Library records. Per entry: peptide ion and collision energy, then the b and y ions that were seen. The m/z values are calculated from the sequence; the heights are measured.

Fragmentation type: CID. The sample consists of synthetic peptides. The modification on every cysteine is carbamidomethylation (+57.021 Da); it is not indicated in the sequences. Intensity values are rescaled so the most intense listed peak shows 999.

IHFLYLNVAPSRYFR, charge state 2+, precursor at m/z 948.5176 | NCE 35
322.187 35 y2
398.219 999 b3
448.741 77 y7^2
451.250 107 b7^2
485.251 273 y3
498.275 19 y8^2
500.784 54 b8^2
511.303 342 b4
536.303 139 b9^2
555.296 72 y9^2
584.829 226 b10^2
628.345 245 b11^2
641.352 222 y4
674.366 979 b5
693.370 260 y11^2
706.396 81 b12^2
728.384 109 y5
787.450 543 b6
787.928 543 b13^2
823.446 726 y13^2
825.437 673 y6
861.462 378 b14^2
896.474 465 y7
901.493 888 b7
995.542 229 y8
1000.561 731 b8
1071.599 516 b9
1109.585 255 y9
1168.651 19 b10
1222.669 96 y10
1385.732 390 y11
1411.784 117 b12
1498.817 142 y12
1574.848 36 b13
1645.885 74 y13
1721.916 728 b14

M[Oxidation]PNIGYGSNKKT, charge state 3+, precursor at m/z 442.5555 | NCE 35
120.066 1 y1
245.095 60 b2
245.653 17 y4^2
248.160 19 y2
289.169 37 y5^2
317.680 582 y6^2
359.138 16 b3
376.255 9 y3
399.211 167 y7^2
427.722 999 y8^2
472.222 38 b4
484.264 144 y9^2
490.298 24 y4
529.244 81 b5
541.285 235 y10^2
577.330 21 y5
589.812 589 y11^2
603.800 164 b11^2
634.352 57 y6
692.307 19 b6
749.329 8 b7
797.415 10 y7
836.361 7 b8
854.437 15 y8
950.404 7 b9
967.521 3 y9
1078.499 5 b10
1081.564 1 y10

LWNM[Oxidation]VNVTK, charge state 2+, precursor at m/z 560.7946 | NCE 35
231.140 2 y4^2
248.160 72 y2
300.171 276 b2
347.229 46 y3
354.191 1 y6^2
411.213 30 y7^2
414.214 41 b3
461.272 116 y4
504.253 202 y8^2
660.317 46 b5
707.376 84 y6
774.360 24 b6
821.419 999 y7
873.429 64 b7
974.476 39 b8
1007.498 27 y8

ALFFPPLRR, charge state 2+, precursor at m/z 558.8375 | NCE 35
175.119 410 y1
185.128 135 b2
271.182 149 y4^2
319.708 650 y5^2
331.220 157 y2
332.197 585 b3
393.243 433 y6^2
444.304 92 y3
466.777 439 y7^2
479.265 105 b4
523.319 321 y8^2
541.357 999 y4
576.318 52 b5
638.410 948 y5
673.371 60 b6
785.478 164 y6
786.455 79 b7
932.547 82 y7
942.556 499 b8
1045.630 1 y8